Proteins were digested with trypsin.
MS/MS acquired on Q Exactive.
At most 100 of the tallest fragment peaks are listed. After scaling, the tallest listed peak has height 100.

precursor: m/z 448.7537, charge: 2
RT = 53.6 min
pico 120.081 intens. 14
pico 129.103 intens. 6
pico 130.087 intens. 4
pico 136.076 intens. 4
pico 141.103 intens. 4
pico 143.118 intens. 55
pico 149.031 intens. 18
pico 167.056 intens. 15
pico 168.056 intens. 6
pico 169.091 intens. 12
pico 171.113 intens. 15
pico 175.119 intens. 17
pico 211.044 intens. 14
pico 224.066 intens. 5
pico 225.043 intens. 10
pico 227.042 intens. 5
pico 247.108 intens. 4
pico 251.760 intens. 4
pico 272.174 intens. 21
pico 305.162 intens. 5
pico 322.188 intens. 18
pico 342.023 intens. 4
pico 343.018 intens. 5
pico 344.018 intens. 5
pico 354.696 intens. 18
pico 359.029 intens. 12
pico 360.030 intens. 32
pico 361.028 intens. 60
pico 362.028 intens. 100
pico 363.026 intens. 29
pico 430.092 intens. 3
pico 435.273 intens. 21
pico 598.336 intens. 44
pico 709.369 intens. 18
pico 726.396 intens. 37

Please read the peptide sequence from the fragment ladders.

At charge 2+, a precursor m/z of 448.7537 gives a neutral mass of 895.493 Da.

y ladder (C-terminus first), start = water + proton (19.018):
y1 175.119: +156.101 = R
y2 322.188: +147.069 = F
y3 435.273: +113.085 = L/I
y4 598.336: +163.063 = Y
y5 726.396: +128.060 = Q
End of the y ladder to MH+: 170.10 = maybe A + V, or G + L/I; order not shown

Combined: {170.10}QYLFR. These steps give only the mass of each gap. L is written for L/I.

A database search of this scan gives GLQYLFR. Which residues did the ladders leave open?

Gap 170.10 -> GL (170.106)
Peptide mass: 895.492 Da (calculated).

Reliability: 0.99
What each peak is:
| m/z | ion |
|---|---|
| 120.081 | imm. F |
| 136.076 | imm. Y |
| 143.118 | a2 |
| 171.113 | b2 |
| 175.119 | y1 |
| 305.162 | y2-NH3 |
| 322.188 | y2 |
| 435.273 | y3 |
| 598.336 | y4 |
| 709.369 | y5-NH3 |
| 726.396 | y5 |